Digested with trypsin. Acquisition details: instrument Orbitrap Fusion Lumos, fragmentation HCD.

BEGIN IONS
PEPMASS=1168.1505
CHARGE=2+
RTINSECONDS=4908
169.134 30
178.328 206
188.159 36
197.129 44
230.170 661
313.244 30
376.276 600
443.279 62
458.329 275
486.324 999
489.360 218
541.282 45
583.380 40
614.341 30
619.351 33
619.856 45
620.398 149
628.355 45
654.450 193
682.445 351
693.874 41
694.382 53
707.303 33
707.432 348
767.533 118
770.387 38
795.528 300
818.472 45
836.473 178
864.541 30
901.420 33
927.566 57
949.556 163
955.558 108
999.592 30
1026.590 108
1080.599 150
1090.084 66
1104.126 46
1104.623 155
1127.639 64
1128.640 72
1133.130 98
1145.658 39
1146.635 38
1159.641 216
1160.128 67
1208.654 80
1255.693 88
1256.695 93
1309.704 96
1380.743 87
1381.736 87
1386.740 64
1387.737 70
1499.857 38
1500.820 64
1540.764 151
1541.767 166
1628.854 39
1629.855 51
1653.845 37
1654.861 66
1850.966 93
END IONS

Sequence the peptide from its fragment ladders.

The neutral mass is 2334.286 Da for the 2+ precursor at m/z 1168.1505.

y ions, from the C-terminus, starting at water plus a proton (19.018):
y1 376.276: +357.258 = K(+229.16)
y2 489.360: +113.084 = L/I
y3 620.398: +131.038 = M
y4 707.432: +87.034 = S
y5 836.473: +129.041 = E
y6 949.556: +113.083 = L/I
y7 1080.599: +131.043 = M
y8 1208.654: +128.055 = Q
y9 1309.704: +101.050 = T
y10 1380.743: +71.039 = A
y11 1540.764: +160.021 = C(+57.02)
y12 1653.845: +113.081 = L/I
From the last y ion to the whole peptide (MH+): 681.45 = residues not identified by this step

b ladder as read from the N-terminus, with a proton (1.007) as the base:
b(n) 486.324: +485.317 = possibly K(+229.16) + Q (order not shown)
b(n) 583.380: +97.056 = P
b(n) 682.445: +99.065 = V
b(n) 795.528: +113.083 = L/I
b(n) 955.558: +160.030 = C(+57.02)
b(n) 1026.590: +71.032 = A
b(n) 1127.639: +101.049 = T
b(n) 1255.693: +128.054 = Q
b(n) 1386.740: +131.047 = M
b(n) 1628.854: +242.114 = possibly E + L/I, or N + Q (order not shown)

From these steps alone: <485.317>PVLC(cam)ATQMLESMLK(tmt). Any L could be I.

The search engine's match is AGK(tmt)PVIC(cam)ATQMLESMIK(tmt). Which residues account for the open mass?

485.317 Da is AGK(tmt), whose residues add up to 485.316.
Whole peptide: calculated 2334.288 Da, measured 2334.286.

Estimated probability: 99%
Assignments:
* 169.134 = internal PV-CO
* 197.129 = internal PV
* 230.170 = tag ion
* 376.276 = y1
* 458.329 = a3
* 486.324 = b3
* 489.360 = y2
* 541.282 = internal PVIC(cam)A
* 583.380 = b4
* 619.351 = b10-H2O++
* 619.856 = b10-H2O++ M+1
* 620.398 = y3
* 628.355 = b10++
* 654.450 = a5
* 682.445 = b5
* 693.874 = b11++
* 694.382 = b11++ M+1
* 707.432 = y4
* 767.533 = a6
* 795.528 = b6
* 818.472 = y5-H2O
* 836.473 = y5
* 927.566 = a7
* 949.556 = y6
* 955.558 = b7
* 1026.590 = b8
* 1080.599 = y7
* 1104.126 = y15++
* 1127.639 = b9
* 1128.640 = b9 M+1
* 1159.641 = precursor-NH3++
* 1208.654 = y8
* 1255.693 = b10
* 1256.695 = b10 M+1
* 1309.704 = y9
* 1380.743 = y10
* 1381.736 = y10 M+1
* 1386.740 = b11
* 1387.737 = b11 M+1
* 1540.764 = y11
* 1541.767 = y11 M+1
* 1628.854 = b13
* 1629.855 = b13 M+1
* 1653.845 = y12
* 1654.861 = y12 M+1